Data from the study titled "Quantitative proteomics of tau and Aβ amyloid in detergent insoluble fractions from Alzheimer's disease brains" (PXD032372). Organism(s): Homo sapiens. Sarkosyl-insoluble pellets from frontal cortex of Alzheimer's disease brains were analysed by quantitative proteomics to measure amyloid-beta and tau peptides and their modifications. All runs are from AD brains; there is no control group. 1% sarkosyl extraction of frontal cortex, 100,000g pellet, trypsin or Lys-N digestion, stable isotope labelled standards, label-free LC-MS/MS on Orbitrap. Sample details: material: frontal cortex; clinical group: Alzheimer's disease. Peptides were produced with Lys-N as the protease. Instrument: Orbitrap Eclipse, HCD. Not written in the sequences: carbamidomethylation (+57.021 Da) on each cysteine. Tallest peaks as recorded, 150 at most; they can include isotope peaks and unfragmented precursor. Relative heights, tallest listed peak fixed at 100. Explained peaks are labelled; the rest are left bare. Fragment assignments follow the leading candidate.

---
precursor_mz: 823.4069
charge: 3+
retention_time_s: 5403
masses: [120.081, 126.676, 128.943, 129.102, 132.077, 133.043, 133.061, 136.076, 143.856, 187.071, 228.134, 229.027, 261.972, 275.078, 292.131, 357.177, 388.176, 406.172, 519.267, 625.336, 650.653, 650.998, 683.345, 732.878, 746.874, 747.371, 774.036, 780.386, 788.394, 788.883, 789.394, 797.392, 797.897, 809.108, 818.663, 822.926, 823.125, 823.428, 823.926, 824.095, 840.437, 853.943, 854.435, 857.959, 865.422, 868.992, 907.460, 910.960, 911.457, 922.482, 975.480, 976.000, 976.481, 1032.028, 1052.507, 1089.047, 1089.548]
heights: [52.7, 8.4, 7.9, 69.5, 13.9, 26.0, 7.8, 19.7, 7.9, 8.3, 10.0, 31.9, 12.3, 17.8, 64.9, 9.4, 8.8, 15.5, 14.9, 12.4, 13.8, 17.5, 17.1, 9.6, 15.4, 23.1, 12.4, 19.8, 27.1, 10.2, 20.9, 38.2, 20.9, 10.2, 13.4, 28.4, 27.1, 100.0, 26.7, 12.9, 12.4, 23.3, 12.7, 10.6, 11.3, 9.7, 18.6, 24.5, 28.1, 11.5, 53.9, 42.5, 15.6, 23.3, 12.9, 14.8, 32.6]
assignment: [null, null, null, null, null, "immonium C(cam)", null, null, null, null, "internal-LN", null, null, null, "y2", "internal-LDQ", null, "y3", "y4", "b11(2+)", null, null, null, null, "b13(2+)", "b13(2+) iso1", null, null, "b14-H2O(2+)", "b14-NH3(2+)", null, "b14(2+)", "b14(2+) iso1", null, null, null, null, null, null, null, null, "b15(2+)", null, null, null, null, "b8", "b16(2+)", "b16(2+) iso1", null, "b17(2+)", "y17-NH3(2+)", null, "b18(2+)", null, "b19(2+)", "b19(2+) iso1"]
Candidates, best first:
#1 KEENVGLHQTLDQTLNELNCI (0.90)
Modifications: only the fixed ones; Molecular formula: C103H170N30O38S; Theoretical neutral mass: 2467.2013 Da; Mass error: -1.0 ppm; Cleavages seen: 9 of 20; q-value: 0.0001; From protein: Tropomyosin alpha-4 chain (TPM4, P67936); Protein positions: 228-248; Precursor neutral mass: 2467.199 Da; Residues the ladder does not order: K1-H8, Q9-L11, D12-Q13, C20-I21